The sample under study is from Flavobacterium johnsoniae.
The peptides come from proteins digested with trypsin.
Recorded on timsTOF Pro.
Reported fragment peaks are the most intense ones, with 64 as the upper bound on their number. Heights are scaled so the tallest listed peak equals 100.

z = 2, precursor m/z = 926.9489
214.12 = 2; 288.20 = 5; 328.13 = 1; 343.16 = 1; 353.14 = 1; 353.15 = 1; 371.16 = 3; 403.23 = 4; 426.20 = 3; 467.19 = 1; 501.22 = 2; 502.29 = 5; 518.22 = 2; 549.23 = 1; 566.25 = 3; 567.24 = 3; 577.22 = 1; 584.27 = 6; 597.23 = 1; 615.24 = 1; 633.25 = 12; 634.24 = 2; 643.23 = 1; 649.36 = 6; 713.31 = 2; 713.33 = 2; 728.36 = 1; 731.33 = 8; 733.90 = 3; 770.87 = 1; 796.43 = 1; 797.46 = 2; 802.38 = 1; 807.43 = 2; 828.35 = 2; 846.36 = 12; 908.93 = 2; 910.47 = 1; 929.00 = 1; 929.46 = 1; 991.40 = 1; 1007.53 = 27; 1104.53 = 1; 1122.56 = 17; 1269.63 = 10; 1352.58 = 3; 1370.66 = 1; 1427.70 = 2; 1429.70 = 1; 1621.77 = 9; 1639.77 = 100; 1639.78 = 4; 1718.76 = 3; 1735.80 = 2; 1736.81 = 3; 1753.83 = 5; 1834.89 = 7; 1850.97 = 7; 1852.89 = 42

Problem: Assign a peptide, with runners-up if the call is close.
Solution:
1. VNPDGTFDPNFFVDLR - 0.99

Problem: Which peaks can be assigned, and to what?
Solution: b2+ 214.12, y2+ 288.20, y3+ 403.23, b4+ 426.20, y4+ 502.29, b6-H2O+ 566.25, b6-NH3+ 567.24, b6+ 584.27, PDGTFD internal 633.25, y5+ 649.36, b7-H2O+ 713.33, b7+ 731.33, y6+ 796.43, b8-H2O+ 828.35, b8+ 846.36, y7+ 910.47, y8+ 1007.53, y9-H2O+ 1104.53, y9+ 1122.56, y10+ 1269.63, y11+ 1370.66, y12+ 1427.70, y14-H2O+ 1621.77, y14+ 1639.77, y15-H2O+ 1735.80, y15-NH3+ 1736.81, y15+ 1753.83, parent+ 1852.89

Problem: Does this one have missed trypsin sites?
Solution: No missed cleavages.

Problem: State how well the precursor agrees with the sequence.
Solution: Theoretical m/z = 926.9469, thus error = +2.2 ppm.